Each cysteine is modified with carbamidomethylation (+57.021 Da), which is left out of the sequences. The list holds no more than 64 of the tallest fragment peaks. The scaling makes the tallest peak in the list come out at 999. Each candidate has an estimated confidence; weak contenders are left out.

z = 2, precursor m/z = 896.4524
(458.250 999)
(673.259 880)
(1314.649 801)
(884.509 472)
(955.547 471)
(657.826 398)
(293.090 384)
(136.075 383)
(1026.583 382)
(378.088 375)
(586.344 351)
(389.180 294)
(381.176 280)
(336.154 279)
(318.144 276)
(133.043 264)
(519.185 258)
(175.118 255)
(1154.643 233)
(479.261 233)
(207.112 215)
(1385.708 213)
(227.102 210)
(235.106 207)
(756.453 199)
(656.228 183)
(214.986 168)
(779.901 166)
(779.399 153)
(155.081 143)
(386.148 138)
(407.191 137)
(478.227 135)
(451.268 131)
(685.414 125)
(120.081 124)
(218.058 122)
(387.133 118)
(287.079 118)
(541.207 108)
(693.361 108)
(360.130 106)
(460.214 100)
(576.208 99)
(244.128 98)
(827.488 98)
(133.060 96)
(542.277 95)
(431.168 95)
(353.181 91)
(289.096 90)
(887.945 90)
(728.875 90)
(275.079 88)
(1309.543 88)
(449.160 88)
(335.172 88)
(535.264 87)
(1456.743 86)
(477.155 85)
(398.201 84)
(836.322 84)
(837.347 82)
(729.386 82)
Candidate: AYTAACQAAGAAVKPWR
Chance of being right: 99%
Chemical formula: C79H122N24O22S
Precursor error: +0.9 ppm
Matched intensity: 53%
Backbone bonds with an ion: 14 of 16
Neutral mass: 1790.890 Da
Termini: one end was not made by the enzyme
Order taken from the database: A1-Y2, P15-W16
Ions assigned:
133.043,imm(C(cam))
136.075,imm(Y)
175.118,y(1)
207.112,a(2)
235.106,b(2)
244.128,internal TAA
289.096,internal CQ
318.144,b(3)-H2O
336.154,b(3)
360.130,internal ACQ
389.180,b(4)-H2O
407.191,b(4)
431.168,internal AACQ
458.250,y(3)
460.214,b(5)-H2O
478.227,b(5)
586.344,y(4)
685.414,y(5)
693.361,y(13)^2
728.875,y(14)^2
756.453,y(6)
779.399,y(15)^2
779.901,y(15)^2 isotope
827.488,y(7)
837.347,b(8)
884.509,y(8)
887.945,prec-NH3^2
955.547,y(9)
1026.583,y(10)
1154.643,y(11)
1385.708,y(13)
1456.743,y(14)

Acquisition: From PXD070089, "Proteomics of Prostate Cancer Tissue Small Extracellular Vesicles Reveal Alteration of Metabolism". Source organism: Mus musculus. Conditions of this sample: material: prostate tissue small extracellular vesicles; extract: ultracentrifugation with iodixanol density cushion. The peptides come from proteins digested with trypsin. Fragmentation was carried out by HCD, with Q Exactive HF as the instrument.